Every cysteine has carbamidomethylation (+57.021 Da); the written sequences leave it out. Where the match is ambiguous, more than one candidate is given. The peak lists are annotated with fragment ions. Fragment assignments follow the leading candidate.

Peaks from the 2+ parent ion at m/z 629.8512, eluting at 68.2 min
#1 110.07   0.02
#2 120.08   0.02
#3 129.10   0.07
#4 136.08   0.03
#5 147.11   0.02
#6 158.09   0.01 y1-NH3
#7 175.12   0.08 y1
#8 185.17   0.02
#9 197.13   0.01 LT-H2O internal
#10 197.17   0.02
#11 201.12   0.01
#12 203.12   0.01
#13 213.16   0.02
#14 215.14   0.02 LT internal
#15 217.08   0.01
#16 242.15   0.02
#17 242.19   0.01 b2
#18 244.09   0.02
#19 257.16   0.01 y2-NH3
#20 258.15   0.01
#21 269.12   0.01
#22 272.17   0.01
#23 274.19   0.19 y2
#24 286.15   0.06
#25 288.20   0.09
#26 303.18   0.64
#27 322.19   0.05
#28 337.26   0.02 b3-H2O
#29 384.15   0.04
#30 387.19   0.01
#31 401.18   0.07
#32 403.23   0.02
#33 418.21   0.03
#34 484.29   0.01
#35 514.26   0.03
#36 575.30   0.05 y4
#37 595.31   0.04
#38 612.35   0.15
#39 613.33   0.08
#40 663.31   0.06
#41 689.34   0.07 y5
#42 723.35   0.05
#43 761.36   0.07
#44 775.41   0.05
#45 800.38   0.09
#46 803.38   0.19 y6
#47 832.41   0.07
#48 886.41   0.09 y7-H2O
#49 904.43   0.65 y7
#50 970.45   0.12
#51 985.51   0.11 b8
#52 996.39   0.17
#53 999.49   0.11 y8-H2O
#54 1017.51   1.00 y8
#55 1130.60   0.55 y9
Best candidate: KLLTNNWDVR - secure, 99%
PTMs: none | Calculated monoisotopic mass: 1257.6830 Da | Precursor error: +3.9 ppm | Matched intensity: 58% | Bonds covered: 8 of 9 | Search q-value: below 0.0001

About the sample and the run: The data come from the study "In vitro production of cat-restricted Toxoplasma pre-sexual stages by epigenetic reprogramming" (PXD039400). The study's record names Homo sapiens and Toxoplasma gondii RH. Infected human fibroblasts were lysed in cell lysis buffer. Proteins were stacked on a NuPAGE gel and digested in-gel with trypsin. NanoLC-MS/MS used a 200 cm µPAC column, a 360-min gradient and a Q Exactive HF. The sample: strain: RH AP2XII-1 mAID / AP2XI-2 mAID; material: infected human foreskin fibroblast cells; genotype: AP2XII-1 and AP2XI-2 conditional double knockdown (auxin-inducible degron); treatment: indole-3-acetic acid (AP2 depletion); time: 48 h; medium: DMEM with 10% fetal bovine serum. Protein cleavage by trypsin. Instrument: Q Exactive HF.